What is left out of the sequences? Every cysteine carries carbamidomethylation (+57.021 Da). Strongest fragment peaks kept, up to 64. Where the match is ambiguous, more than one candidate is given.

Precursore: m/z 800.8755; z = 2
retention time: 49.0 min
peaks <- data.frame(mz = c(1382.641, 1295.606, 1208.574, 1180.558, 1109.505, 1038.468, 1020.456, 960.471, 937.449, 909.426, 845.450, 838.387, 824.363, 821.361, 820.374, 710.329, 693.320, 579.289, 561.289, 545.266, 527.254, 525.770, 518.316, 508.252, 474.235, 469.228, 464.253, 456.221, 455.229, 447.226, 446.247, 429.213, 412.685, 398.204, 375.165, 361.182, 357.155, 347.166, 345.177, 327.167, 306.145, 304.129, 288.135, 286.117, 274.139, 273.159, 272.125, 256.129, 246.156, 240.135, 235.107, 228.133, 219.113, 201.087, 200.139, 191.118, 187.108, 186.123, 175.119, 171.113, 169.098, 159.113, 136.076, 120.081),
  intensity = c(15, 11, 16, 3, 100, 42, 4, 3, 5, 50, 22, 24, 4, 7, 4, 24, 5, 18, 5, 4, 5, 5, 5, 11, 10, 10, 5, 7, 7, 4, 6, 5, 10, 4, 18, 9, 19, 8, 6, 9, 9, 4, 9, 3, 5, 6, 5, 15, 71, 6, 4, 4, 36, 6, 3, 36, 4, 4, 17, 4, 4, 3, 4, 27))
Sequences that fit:
  AFSSVAEAQMAFDAR (0.99)
Molecular formula: C69H105N19O23S
Mass error: +0.8 ppm
Share of listed intensity explained: 76%
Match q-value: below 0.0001
Precursor neutral mass: 1599.736 Da
Ion assignments:
y10	1109.505
y2	246.156
y8	909.426
y9	1038.468
a2	191.118
b2	219.113
immonium F	120.081
y6	710.329
y7	838.387
b4-H2O	375.165
y5	579.289
y1	175.119
y11	1208.574
internal SSV-H2O	256.129
y13	1382.641
y4	508.252
y12	1295.606
b5-H2O	474.235
b3	306.145
b3-H2O	288.135
y3	361.182
y7-NH3	821.361
internal SSVA	345.177
internal AE	201.087
internal SSV	274.139
internal AEA	272.125
internal VA	171.113
internal SV-H2O	169.098
internal FS	235.107
internal SV	187.108
y9-H2O	1020.456
y7-H2O	820.374
internal SV-CO	159.113

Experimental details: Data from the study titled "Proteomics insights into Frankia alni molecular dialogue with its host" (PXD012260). Sample source (organism): Frankia alni ACN14a. Sample conditions: strain: ACN14a. Digest: trypsin. The instrument in this experiment was Q Exactive.